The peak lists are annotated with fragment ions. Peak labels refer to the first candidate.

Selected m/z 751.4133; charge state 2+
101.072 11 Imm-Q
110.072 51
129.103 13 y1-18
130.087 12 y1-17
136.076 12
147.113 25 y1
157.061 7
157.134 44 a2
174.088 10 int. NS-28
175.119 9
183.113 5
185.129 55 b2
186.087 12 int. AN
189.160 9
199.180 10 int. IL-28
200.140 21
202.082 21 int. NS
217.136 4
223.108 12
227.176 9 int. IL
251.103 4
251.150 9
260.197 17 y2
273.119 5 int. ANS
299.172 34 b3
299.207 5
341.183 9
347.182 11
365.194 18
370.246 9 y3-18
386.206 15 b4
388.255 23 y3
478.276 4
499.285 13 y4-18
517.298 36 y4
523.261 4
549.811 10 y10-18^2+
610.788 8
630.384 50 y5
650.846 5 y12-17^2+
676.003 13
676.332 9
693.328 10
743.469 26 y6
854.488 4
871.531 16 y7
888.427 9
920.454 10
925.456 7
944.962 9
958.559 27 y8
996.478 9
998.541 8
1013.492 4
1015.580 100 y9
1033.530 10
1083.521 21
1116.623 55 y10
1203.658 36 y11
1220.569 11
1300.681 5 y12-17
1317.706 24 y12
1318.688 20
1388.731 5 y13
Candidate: LANSTGSQILEQLK (99%)
Calculated monoisotopic mass: 1500.8148 Da
Precursor error: -1.8 ppm
Backbone bonds with an ion: 13 of 13
Organism: Gallus gallus
Observed mass: 1500.812 Da
Order taken from the database: none

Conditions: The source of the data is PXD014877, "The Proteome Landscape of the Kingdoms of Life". Experimental condition: organism: Gallus gallus; fraction: high-pH fraction 7. Proteolysis: trypsin. Mass spectrometer: Q Exactive. Fragmentation method: HCD.